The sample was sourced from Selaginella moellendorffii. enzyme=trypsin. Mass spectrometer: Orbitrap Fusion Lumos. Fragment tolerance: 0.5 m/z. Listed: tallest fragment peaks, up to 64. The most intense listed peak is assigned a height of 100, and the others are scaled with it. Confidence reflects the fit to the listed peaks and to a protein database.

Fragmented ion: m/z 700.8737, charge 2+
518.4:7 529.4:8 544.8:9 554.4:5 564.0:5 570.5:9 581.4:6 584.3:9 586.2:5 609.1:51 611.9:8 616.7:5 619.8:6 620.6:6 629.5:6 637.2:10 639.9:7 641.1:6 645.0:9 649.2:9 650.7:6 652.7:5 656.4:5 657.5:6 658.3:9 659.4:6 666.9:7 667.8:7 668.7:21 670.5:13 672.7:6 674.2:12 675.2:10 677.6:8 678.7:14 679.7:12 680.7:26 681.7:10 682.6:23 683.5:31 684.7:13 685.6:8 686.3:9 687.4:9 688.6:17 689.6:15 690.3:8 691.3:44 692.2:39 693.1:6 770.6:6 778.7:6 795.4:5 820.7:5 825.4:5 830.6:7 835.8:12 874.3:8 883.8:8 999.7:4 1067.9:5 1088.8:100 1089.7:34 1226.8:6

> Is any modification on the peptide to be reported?
No modification to report.

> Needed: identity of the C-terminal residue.
Arginine (R).

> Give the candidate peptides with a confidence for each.
AIKPGVTTDDIDR (highly likely, 95%)

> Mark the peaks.
y4 (518.4); y10 (1088.8); y10²⁺ (544.8); y11²⁺ (609.1); b12 (1226.8); y10+i (1089.7)

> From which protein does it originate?
Methionine aminopeptidase (SELMODRAFT_134813, D8T978), residues 166 to 178; number of other genes with the same peptide: 1.

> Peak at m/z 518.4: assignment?
You are looking at y4 at m/z 518.4, which corresponds to the last 4 residues (DIDR), charge 1+.

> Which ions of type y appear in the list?
y4, y10 and y11.

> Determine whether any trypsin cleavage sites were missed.
There are none.